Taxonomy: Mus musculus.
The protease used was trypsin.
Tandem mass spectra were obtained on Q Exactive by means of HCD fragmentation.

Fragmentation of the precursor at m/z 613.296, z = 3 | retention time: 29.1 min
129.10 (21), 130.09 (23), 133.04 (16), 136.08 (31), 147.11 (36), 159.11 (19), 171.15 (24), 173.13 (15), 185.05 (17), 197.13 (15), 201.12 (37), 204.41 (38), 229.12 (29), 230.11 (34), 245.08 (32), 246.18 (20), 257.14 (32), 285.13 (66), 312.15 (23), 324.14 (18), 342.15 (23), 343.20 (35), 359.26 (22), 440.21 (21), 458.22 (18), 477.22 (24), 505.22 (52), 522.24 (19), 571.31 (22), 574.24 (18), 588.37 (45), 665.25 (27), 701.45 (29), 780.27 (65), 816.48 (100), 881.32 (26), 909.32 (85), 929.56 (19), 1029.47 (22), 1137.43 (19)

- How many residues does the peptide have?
  15 amino acid residues.

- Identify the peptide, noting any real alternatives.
  - HFGYC(+57.02)DEIDLTQLVK | 99%

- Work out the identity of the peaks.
  129.10 = y1-H2O | 130.09 = y1-NH3 | 133.04 = immonium C(cam) | 136.08 = immonium Y | 147.11 = y1 | 201.12 = int(ID-CO) | 229.12 = int(ID) | 230.11 = int(TQ) | 245.08 = int(DE) | 246.18 = y2 | 257.14 = a2 | 285.13 = b2 | 324.14 = b3-H2O | 342.15 = b3 | 343.20 = int(LTQ) | 359.26 = y3 | 458.22 = int(DLTQ) | 477.22 = a4 | 505.22 = b4 | 588.37 = y5 | 665.25 = b5 | 701.45 = y6 | 780.27 = b6 | 816.48 = y7 | 881.32 = a7 | 909.32 = b7 | 929.56 = y8 | 1137.43 = b9

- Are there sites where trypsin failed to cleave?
  There are none.

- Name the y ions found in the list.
  y1, y2, y3, y5, y6, y7 and y8.

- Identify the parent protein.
  Lipoamide acyltransferase component of branched-chain alpha-keto acid dehydrogenase complex, mitochondrial (Dbt, P53395), residues 275 to 289.